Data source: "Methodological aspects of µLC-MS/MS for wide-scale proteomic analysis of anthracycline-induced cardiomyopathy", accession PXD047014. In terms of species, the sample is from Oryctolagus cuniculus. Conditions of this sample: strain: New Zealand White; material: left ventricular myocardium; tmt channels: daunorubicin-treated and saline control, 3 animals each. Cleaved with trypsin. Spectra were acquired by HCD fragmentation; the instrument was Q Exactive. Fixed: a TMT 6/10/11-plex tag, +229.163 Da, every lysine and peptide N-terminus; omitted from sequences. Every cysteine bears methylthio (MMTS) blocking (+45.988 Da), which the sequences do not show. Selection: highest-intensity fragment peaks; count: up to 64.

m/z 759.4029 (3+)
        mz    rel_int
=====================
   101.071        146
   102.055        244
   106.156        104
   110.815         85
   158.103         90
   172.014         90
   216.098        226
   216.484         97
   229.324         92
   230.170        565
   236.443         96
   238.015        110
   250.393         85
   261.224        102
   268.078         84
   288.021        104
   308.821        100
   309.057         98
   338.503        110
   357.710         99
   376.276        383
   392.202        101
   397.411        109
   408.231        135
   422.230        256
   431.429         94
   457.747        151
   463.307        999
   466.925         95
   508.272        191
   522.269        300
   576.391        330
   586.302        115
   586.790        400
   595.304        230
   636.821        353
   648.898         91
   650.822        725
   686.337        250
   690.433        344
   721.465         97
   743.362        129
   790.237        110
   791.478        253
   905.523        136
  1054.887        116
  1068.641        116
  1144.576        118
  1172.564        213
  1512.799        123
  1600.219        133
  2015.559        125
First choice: RQAEEAEEQANTNLSK (firm)
Modified residues: only the fixed ones; Calculated mass: 2275.1810 Da; Intensity explained: 62%; Cleavages seen: 12 of 15; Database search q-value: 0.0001; Measured neutral mass: 2275.187 Da; Order not fixed by the main ion series: R1-E4
Assignments:
101.071: Imm-Q
102.055: Imm-E
216.098: internal NT
230.170: tag ion
357.710: b(4)^2
376.276: y(1)
422.230: b(5)^2
457.747: b(6)^2
463.307: y(2)
522.269: b(7)^2
576.391: y(3)
586.790: b(8)^2
650.822: b(9)^2
686.337: b(10)^2
690.433: y(4)
743.362: b(11)^2
791.478: y(5)
905.523: y(6)
1144.576: a(8)
1172.564: b(8)